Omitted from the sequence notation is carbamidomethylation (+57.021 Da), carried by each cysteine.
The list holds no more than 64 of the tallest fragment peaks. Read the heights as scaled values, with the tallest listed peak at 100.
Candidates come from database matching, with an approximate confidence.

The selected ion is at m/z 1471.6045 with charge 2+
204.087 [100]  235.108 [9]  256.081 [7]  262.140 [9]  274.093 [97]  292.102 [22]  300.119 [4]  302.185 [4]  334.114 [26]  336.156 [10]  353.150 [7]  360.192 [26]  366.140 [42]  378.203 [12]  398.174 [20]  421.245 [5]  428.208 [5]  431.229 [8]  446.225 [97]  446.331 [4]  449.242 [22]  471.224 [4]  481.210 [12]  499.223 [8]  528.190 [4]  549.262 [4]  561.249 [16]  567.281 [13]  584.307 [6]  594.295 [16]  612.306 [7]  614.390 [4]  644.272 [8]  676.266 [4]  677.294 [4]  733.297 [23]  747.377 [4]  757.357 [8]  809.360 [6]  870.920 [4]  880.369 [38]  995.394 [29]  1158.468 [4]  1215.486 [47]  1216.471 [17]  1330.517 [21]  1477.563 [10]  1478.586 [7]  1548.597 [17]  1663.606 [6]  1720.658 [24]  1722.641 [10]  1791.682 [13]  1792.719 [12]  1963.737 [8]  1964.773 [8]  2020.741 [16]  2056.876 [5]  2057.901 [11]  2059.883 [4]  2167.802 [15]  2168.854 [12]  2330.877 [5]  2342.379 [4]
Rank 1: LTYAYYFGGDAGDAFDGYDFGDDPSDK (confident, 99%)
Modifications: none; Backbone bonds with an ion: 20 of 26; Protein match: Fgg protein (fgg, Q7ZVG7); Taxon: Danio rerio; Measured neutral mass: 2941.194 Da
Fragment annotation: 235.11: YA internal, 262.14: y2, 300.12: DPS internal, 336.16: TYA internal, 360.19: b3-H2O, 378.20: b3, 421.25: a4, 428.21: y4-H2O, 431.23: b4-H2O, 446.23: y4, 449.24: b4, 561.25: y5, 584.31: a5, 594.30: b5-H2O, 612.31: b5, 676.27: y6, 733.30: y7, 757.36: b6-H2O, 880.37: y8, 995.39: y9, 1158.47: y10, 1215.49: y11, 1330.52: y12, 1477.56: y13, 1548.60: y14, 1720.66: y16, 1791.68: y17, 1963.74: y19, 2020.74: y20, 2167.80: y21, 2330.88: y22

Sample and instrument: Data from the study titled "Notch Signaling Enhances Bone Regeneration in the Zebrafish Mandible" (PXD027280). The material is from Danio rerio. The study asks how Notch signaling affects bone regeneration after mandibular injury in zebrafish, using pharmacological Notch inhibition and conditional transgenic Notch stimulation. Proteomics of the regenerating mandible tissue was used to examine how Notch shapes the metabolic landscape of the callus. Conditions of this sample: material: regenerating mandible tissue. The digestion used trypsin. Instrument = Q Exactive HF. The software merged each recognised isotope cluster into one peak at charge 1.